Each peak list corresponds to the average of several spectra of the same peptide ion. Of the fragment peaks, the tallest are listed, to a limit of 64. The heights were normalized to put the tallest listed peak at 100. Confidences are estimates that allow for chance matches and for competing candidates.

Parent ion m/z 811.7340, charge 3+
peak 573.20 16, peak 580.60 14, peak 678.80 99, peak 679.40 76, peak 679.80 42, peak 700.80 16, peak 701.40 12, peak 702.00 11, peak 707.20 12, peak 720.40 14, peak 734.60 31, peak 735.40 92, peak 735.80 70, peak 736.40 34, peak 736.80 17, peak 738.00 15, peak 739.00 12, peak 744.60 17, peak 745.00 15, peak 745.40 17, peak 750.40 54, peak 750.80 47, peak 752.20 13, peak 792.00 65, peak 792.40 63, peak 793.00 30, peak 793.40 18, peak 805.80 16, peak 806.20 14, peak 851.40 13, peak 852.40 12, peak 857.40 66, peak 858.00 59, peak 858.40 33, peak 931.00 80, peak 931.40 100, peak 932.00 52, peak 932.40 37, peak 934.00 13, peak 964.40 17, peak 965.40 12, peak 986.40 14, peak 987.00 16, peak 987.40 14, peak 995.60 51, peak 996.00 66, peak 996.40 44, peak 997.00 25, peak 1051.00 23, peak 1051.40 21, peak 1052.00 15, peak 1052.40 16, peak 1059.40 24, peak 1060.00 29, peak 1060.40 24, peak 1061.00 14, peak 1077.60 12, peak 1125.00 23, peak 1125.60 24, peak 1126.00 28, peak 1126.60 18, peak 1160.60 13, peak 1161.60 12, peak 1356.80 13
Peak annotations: 1356.80 -> y12, 678.80 -> y12^2, 735.40 -> y13^2, 792.00 -> y14^2, 857.40 -> y15^2, 931.40 -> y16^2, 995.60 -> y17^2, 1060.00 -> y18^2, 1125.00 -> y19^2, 750.40 -> y19^3, 573.20 -> b5, 720.40 -> b6, 851.40 -> b7, 1077.60 -> b9, 701.40 -> b13^2, 964.40 -> b8 or b17^2, 1160.60 -> y10 or y20^2, 805.80 -> p-H2O^3
Ranking:
1. LAMQEFMILPVGAQNFHEAMR: highly likely
Monoisotopic mass: 2432.1803 Da
Matched intensity: 36%
Bonds covered: 9 of 20

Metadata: The specimen is from Danio rerio. Fragmentation | CID. Expect fragment mass errors of up to 0.5 m/z.